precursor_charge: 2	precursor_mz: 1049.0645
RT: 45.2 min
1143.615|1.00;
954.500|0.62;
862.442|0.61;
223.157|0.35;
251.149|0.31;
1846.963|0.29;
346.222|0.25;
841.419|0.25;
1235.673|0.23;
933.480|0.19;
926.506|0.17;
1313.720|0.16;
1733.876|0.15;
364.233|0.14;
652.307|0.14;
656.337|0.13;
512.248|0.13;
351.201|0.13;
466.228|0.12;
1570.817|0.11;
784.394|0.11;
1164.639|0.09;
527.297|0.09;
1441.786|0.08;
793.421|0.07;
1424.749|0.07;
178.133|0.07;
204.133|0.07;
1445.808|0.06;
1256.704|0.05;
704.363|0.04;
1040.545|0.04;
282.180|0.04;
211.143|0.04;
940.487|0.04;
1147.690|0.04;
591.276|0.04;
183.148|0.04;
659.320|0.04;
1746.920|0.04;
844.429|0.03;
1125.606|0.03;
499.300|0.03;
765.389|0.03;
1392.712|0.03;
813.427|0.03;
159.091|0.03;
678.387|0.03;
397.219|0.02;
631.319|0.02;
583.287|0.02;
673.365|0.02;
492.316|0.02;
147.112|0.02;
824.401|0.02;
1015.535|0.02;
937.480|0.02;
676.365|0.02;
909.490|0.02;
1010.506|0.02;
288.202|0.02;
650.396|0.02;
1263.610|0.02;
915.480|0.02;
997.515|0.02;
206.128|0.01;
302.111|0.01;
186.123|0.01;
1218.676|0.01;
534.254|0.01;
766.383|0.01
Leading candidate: HILYEQGIPLAPLWDFGK
Probability correct: 99%
Theoretical neutral mass: 2096.1095 Da
Explained intensity: 91%
Bonds covered: 15 of 17
Precursor neutral mass: 2096.114 Da
Termini: one end was not made by the enzyme
Identified fragments:
mz,ion
147.11,y1
159.09,imm(W)
183.15,int(IP-28)
186.12,y2-18
204.13,y2
211.14,int(IP)
223.16,a2
251.15,b2
282.18,int(PLA)
302.11,int(WD)
346.22,b3-18
351.20,y3
364.23,b3
397.22,int(PLW)
466.23,y4
492.32,int(PLAPL)
499.30,a4
512.25,int(PLWD)
527.30,b4
534.25,int(LYEQ)
652.31,y5
656.34,b5
659.32,int(PLWDF)
765.39,y6
766.38,b6-18
784.39,b6
813.43,a7
841.42,b7
844.43,y7-18
862.44,y7
926.51,a8
933.48,y8
937.48,b8-17
954.50,b8
1040.55,precursor-17^2
1125.61,y10-18
1143.62,y10
1164.64,b10
1235.67,b11
1256.70,y11
1313.72,y12
1424.75,y13-17
1441.79,y13
1445.81,b13
1570.82,y14
1733.88,y15
1746.92,b15
1846.96,y16

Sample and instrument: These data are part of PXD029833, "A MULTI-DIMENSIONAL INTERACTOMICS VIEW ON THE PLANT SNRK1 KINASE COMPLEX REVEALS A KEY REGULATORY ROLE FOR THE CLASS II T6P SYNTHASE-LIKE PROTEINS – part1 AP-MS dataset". The sample comes from Arabidopsis thaliana. The enzyme used for digestion was trypsin.